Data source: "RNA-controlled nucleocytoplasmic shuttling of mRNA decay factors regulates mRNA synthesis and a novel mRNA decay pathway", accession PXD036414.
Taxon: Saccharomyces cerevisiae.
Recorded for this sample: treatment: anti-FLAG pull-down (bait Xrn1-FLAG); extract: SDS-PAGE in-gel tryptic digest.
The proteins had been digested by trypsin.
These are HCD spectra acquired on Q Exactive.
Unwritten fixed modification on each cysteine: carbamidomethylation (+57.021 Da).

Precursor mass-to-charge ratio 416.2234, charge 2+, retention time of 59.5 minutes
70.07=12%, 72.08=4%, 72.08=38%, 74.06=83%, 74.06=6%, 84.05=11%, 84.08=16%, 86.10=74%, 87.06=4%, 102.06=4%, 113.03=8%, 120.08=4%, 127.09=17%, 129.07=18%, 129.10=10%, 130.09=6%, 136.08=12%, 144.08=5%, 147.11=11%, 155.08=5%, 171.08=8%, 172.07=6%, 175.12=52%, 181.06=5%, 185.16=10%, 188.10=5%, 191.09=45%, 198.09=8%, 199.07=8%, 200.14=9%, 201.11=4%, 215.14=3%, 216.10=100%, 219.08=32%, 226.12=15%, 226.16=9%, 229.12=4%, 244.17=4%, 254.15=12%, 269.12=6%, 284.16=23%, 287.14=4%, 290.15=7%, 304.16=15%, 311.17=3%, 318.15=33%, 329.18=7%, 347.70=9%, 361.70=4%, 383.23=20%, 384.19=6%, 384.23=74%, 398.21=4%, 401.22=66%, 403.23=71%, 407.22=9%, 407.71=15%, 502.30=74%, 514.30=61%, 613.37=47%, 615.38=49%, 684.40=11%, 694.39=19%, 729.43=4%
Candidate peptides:
* M[+15.9949]AVLPER (high)
Mods: oxidation on M1 | Explained intensity: 47% | Bond coverage: 6 of 6 | Protein: 5'-3' exoribonuclease 1 (XRN1, P22147) | Protein's organism: Saccharomyces cerevisiae | Cleavage: one end was not made by the enzyme | Residues the ladder does not order: none
Assigned peaks:
- y(1), 175.12
- y(2), 304.16
- y(3), 401.22
- y(4), 514.30
- y(5), 613.37
- y(6), 684.40
- b(2), 219.08
- b(3), 318.15
- y(2)-NH3, 287.14
- y(3)-NH3, 384.19
- b(2)-CH4SO, 155.08
- b(3)-CH4SO, 254.15
- a(2), 191.09
- a(3), 290.15
- precursor-CH4SO^2, 384.23
- precursor-NH3^2, 407.71
- Imm-P, 70.07
- Imm-V, 72.08
- Imm-E-H2O, 84.05
- Imm-L/I, 86.10
- Imm-E, 102.06